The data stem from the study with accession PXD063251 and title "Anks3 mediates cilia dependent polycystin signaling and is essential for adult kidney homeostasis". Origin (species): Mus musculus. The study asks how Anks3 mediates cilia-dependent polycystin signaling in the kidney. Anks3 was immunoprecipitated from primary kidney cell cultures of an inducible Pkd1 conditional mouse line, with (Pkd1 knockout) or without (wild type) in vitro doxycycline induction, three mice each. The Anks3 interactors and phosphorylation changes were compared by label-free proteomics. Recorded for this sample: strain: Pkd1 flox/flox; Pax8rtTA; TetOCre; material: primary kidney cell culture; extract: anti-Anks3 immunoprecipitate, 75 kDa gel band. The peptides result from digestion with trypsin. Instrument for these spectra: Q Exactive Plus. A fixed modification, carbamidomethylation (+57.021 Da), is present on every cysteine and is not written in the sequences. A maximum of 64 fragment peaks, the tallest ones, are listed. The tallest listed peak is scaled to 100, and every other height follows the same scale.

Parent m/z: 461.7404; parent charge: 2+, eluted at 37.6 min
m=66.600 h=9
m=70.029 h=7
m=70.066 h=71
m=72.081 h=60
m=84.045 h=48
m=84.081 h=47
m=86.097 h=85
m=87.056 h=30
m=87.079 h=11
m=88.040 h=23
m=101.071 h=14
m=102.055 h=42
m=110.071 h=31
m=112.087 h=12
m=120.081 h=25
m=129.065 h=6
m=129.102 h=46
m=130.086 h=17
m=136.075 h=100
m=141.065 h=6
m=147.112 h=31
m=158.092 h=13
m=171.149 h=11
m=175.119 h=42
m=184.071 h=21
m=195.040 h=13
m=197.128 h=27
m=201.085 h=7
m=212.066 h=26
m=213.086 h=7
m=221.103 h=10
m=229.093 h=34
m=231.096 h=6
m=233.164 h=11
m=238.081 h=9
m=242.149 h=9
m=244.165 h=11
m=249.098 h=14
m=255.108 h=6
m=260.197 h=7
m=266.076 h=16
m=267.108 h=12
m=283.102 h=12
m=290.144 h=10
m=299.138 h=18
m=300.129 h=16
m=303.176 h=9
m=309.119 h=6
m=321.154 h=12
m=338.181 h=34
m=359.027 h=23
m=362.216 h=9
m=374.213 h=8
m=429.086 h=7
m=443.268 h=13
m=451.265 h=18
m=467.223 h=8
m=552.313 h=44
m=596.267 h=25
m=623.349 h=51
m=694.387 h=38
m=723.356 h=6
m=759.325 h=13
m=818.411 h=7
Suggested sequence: NNAATLYR (99%)
Modified residues: none
Chemical formula: C39H63N13O13
From protein: SANT and BTB domain regulator of class switch recombination (Sanbr, Q68FF0)
Location: 319-326
What each peak is: 86.097 Imm-L/I, 87.056 a1, 112.087 Imm-R-NH3, 136.075 Imm-Y, 158.092 y1-NH3, 175.119 y1, 212.066 b2-NH3, 229.093 b2, 283.102 b3-NH3, 300.129 b3, 303.176 y5-H2O^2+, 321.154 y2-NH3, 338.181 y2, 451.265 y3, 552.313 y4, 623.349 y5, 694.387 y6